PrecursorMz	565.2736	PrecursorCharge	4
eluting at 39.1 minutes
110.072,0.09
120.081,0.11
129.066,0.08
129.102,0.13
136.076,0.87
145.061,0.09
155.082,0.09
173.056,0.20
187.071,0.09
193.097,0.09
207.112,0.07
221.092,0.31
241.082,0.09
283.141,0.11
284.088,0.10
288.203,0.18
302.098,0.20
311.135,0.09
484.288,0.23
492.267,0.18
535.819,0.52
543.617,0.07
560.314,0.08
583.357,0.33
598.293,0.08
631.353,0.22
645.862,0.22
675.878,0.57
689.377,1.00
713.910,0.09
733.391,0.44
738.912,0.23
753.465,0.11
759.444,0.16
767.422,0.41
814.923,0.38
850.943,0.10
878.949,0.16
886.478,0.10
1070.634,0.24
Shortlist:
- DGEEAGAYDGPRTADGIVSHLK (confidence 0.90)
Chemical formula: C95H148N28O36 | Mass error: +1.9 ppm | Intensity explained: 48% | Bond coverage: 9 of 21 | From protein: Protein disulfide-isomerase A3 (PDIA3, P30101) | Residues: 108-129 | Species: Homo sapiens | Neutral mass: 2257.065 Da | Residues whose order the peaks leave open: D1-G2, E4-A5, G6-A7, G10-D15, G16-I17, S19-K22
Fragment assignments:
- 110.072: H immonium
- 129.066: internal AG
- 129.102: y1-H2O
- 136.076: Y immonium
- 145.061: a2
- 155.082: internal GP
- 173.056: b2
- 187.071: internal GE
- 284.088: b3-H2O
- 302.098: b3
- 484.288: y4
- 543.617: y15(3+)
- 583.357: y5
- 598.293: internal PRTADG
- 675.878: y13(2+)
- 733.391: y14(2+)
- 753.465: y7
- 814.923: y15(2+)
- 878.949: y17(2+)

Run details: Sample: Homo sapiens. Proteins were cut into peptides with trypsin. These are HCD spectra.